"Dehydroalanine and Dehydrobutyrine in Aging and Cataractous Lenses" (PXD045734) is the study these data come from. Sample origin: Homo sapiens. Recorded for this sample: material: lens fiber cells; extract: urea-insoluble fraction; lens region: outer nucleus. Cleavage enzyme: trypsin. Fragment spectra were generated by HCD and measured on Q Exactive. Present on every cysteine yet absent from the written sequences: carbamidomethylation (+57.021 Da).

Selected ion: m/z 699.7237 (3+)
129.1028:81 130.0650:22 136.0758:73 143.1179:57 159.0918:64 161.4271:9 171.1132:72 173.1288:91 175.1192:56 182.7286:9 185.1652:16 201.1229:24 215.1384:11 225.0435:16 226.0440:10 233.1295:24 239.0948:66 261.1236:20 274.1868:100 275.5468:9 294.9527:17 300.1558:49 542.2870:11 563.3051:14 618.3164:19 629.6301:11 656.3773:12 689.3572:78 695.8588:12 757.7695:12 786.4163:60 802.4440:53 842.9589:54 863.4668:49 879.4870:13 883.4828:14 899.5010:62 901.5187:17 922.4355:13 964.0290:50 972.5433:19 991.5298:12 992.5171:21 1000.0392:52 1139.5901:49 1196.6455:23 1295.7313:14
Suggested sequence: VAQ(deam)LLERWQAVLAQTDVR, probability 0.99
Modified residues: deamidation on Q3; Monoisotopic mass: 2096.1378 Da; Precursor error: +5.4 ppm; Share of listed intensity explained: 52%; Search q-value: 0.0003; Taxon: Homo sapiens; Neutral mass: 2096.149 Da; Order not fixed by the main ion series: V1-A2, E6-Q9, Q14-D16
Annotation:
175.1192,y1
274.1868,y2
618.3164,y5
689.3572,y6
802.4440,y7
901.5187,y8
972.5433,y9
786.4163,y13++
842.9589,y14++
899.5010,y15++
964.0290,y16++
171.1132,b2
300.1558,b3
563.3051,b9++
1196.6455,b10
542.2870,y10-NH3++
143.1179,a2
159.0918,W immonium